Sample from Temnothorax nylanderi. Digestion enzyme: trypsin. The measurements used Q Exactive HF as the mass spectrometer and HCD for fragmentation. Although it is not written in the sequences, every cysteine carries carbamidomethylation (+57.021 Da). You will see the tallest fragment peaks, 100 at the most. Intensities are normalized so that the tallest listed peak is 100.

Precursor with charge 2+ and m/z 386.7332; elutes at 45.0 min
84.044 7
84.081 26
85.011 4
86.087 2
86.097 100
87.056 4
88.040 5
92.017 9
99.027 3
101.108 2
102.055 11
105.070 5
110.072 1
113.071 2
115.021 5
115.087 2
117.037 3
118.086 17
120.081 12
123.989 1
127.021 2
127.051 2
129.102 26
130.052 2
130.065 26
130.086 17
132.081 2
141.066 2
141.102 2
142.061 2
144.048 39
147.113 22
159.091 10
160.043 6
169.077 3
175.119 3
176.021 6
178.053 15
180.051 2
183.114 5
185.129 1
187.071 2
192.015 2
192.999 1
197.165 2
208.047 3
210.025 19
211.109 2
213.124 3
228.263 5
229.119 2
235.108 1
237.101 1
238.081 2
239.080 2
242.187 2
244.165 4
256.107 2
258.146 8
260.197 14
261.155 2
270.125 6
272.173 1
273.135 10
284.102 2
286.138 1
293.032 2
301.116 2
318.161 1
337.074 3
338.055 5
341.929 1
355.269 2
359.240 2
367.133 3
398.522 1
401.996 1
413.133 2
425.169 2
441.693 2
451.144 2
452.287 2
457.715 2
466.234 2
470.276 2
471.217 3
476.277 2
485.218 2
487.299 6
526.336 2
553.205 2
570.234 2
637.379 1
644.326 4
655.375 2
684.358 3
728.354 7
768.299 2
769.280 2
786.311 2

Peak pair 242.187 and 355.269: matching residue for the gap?
The separation is 113.082, consistent with leucine or isoleucine (L/I) at residue mass 113.084.

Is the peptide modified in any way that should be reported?
No.

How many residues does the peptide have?
7 residues.

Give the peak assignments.
118.086 is y(1), 242.187 is b(2), 355.269 is b(3), 526.336 is b(5), 655.375 is b(6), 229.119 is y(2)-H2O, 286.138 is y(3)-H2O, 452.287 is b(4)-NH3, 101.108 is a(1), 301.116 is internal NGE, 84.044 is imm E-H2O, 84.081 is imm K-NH3, 86.097 is imm L/I, 87.056 is imm N, 102.055 is imm E

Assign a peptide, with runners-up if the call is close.
#1 KLLNGEV: 85%

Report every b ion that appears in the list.
b2, b3, b5 and b6.